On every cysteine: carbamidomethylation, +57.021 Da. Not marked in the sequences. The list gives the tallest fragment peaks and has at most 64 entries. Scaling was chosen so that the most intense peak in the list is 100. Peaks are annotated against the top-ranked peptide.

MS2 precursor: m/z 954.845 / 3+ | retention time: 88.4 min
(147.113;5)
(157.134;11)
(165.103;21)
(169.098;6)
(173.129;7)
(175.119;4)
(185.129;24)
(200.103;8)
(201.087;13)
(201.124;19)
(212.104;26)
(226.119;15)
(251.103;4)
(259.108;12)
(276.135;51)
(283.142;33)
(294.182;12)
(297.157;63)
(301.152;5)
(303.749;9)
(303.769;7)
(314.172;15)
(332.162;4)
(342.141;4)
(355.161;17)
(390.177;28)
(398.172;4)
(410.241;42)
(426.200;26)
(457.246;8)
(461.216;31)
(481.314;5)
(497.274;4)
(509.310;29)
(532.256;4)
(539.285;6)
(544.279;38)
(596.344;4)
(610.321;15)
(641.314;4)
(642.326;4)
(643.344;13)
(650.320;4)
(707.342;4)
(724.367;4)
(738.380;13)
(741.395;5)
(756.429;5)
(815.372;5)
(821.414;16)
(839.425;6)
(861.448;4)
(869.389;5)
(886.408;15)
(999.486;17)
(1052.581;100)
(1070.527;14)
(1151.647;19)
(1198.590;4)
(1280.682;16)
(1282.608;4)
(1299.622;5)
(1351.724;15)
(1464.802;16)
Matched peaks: 147.113 [y1], 294.182 [y2], 457.246 [y3], 544.279 [y4], 643.344 [y5], 756.429 [y6], 1052.581 [y9], 1151.647 [y10], 1280.682 [y11], 1351.724 [y12], 1464.802 [y13], 276.135 [b2], 390.177 [b3], 461.216 [b4], 815.372 [b7], 886.408 [b8], 999.486 [b9], 1070.527 [b10], 1198.590 [b11], 1299.622 [b12], 259.108 [b2-NH3], 869.389 [b8-NH3], 1282.608 [b12-NH3], 157.134 [int AL-CO], 169.098 [int AP], 173.129 [int TV-CO], 185.129 [int AL], 200.103 [int AQ], 201.087 [int EA], 201.124 [int TV], 226.119 [int PQ], 251.103 [int SY], 283.142 [int NAP], 297.157 [int APQ], 301.152 [int AQT], 314.172 [int EAL], 355.161 [int PQE], 398.172 [int SYF], 410.241 [int PAQL], 426.200 [int APQE], 509.310 [int PAQLV], 539.285 [int PQEAL], 596.344 [int PAQLVS], 610.321 [int PQEALA]
Proposed peptide: FQNAPQEALAQTVLAEVPAQLVSYFK (prob. 0.99)
Mods: none | Elemental formula: C132H204N32O39 | Monoisotopic mass: 2861.4963 Da | Protein's organism: Equus caballus | Measured neutral mass: 2861.513 Da

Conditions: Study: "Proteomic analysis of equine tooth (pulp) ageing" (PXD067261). The origin of the sample is Equus caballus. Label-free proteomics of horse cheek tooth dental pulp to characterise protein changes with ageing and dental disease. Teeth came from mature adult, old healthy and diseased (apical infection) horses, with old healthy teeth as age-matched controls for disease. nanoLC C18 90-min gradient, Q Exactive HF data-dependent top-16 HCD, label-free quantification. Digested with trypsin. Spectra from Q Exactive HF.